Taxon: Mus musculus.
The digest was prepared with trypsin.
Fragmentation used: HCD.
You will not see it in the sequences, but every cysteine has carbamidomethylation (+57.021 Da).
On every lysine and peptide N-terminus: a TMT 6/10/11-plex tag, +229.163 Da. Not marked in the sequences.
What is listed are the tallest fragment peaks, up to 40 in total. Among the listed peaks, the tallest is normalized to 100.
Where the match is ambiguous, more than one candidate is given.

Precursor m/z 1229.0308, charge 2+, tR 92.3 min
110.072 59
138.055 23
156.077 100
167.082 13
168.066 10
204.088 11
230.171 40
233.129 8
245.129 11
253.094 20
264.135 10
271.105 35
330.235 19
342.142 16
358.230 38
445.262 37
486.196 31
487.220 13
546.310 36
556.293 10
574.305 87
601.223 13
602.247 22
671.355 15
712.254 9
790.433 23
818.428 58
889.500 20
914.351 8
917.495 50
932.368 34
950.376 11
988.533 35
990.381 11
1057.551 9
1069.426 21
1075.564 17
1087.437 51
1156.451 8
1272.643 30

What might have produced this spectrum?
QSEPFVASQS[Phospho]PPYEDGSADH (confidence 99%)

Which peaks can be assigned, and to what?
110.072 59 H immonium
138.055 23 ?
156.077 100 y1+
167.082 13 ?
168.066 10 ?
204.088 11 ?
230.171 40 whole tag
233.129 8 ?
245.129 11 PF internal
253.094 20 y2-H2O+
264.135 10 ?
271.105 35 y2+
330.235 19 a1+
342.142 16 y3+
358.230 38 b1+
445.262 37 b2+
486.196 31 y5+
487.220 13 PPYE internal
546.310 36 a3+
556.293 10 b3-H2O+
574.305 87 b3+
601.223 13 y6+
602.247 22 PPYED internal
671.355 15 b4+
712.254 9 y7-H2O+
790.433 23 a5+
818.428 58 b5+
889.500 20 a6+
914.351 8 ?
917.495 50 b6+
932.368 34 ?
950.376 11 ?
988.533 35 b7+
990.381 11 y9+
1057.551 9 b8-H2O+
1069.426 21 y10-H2O+
1075.564 17 b8+
1087.437 51 y10+
1156.451 8 y11-H3PO4+
1272.643 30 b10-H3PO4+

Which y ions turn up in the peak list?
y1, y2, y3, y5, y6, y9 and y10.

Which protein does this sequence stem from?
Potassium channel subfamily K member 1 (Kcnk1, O08581), residues 317 to 336.

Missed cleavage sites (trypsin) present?
The peptide contains none.